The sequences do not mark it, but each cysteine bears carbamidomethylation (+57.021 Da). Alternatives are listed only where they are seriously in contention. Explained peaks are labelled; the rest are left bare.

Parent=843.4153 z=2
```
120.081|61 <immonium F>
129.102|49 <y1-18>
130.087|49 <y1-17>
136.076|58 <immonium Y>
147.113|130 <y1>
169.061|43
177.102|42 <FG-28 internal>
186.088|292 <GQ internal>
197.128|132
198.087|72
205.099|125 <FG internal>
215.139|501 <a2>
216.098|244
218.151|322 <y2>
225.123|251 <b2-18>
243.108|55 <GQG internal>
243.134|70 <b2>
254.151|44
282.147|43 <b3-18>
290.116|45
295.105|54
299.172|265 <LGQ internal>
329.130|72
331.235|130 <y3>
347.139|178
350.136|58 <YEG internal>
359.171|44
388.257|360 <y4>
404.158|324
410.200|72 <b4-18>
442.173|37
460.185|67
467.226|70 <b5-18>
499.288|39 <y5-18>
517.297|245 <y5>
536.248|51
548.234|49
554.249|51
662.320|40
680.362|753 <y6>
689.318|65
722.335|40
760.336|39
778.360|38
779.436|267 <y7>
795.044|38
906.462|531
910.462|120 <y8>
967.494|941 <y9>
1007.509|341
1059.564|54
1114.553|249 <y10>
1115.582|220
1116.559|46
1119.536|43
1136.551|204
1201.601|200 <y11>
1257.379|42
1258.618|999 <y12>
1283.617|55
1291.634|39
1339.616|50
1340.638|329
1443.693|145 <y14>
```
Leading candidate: ELGQGSFGMVYEGIAK [60%] / ELGQGSFGMVYEGLAK [40%]
Leucine and isoleucine cannot be told apart here.

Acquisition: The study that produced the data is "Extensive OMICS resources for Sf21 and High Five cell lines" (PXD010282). The study's record names Spodoptera frugiperda and Trichoplusia ni. Sample conditions: strain: High Five; material: cells; extract: tryptic peptides, high pH reversed-phase prefractionated; method: MaxQuant Andromeda peak list, HCD FTMS. The proteins were cleaved with trypsin. Charge deconvolution was applied to those fragments whose charge was readable.